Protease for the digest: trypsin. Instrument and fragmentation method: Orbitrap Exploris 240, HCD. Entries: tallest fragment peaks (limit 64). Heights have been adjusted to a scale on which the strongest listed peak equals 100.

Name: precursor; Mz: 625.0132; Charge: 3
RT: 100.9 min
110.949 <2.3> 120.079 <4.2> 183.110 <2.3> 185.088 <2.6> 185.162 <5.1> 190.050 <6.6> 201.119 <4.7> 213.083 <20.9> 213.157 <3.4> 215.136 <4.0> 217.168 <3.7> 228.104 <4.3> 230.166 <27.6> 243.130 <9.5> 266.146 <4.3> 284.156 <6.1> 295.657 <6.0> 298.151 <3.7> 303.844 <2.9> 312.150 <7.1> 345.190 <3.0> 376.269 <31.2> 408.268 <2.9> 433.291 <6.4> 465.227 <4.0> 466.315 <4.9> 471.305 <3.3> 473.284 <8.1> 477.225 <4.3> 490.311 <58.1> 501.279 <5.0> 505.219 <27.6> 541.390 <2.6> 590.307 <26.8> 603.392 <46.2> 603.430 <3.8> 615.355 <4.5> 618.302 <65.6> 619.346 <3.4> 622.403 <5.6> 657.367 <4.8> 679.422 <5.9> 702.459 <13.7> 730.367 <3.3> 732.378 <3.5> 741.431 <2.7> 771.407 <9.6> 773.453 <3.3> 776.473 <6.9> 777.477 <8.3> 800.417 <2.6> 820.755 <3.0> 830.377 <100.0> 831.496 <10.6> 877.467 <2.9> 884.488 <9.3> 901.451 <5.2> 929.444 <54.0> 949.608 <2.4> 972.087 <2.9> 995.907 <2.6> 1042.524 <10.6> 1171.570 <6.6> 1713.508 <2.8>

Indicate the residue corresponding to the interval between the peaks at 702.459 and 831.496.
The match is glutamate (E): gap 129.037, residue mass 129.043.

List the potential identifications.
(+229.16)-DC(+57.02)IPDVLEVINK(+229.16)
Confidence in the match: 0.99

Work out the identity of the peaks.
376.269 is y1, 490.311 is y2, 603.392 is y3, 702.459 is y4, 831.496 is y5, 345.190 is b1, 505.219 is b2, 618.302 is b3, 830.377 is b5, 929.444 is b6, 1042.524 is b7, 1171.570 is b8, 473.284 is y2-NH3, 477.225 is a2, 590.307 is a3, 901.451 is a6, 185.088 is internal-PD-CO, 185.162 is internal-VL-CO, 213.083 is internal-PD, 213.157 is internal-VL, 215.136 is internal-LE-CO, 243.130 is internal-LE, 312.150 is internal-PDV, 230.166 is whole tag

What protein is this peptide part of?
Oncostatin-M-specific receptor subunit beta (Osmr, O70458), residues 797 to 808.

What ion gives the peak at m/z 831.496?
The ion y5 accounts for m/z 831.496: the last 5 residues (EVINK), charge 1+.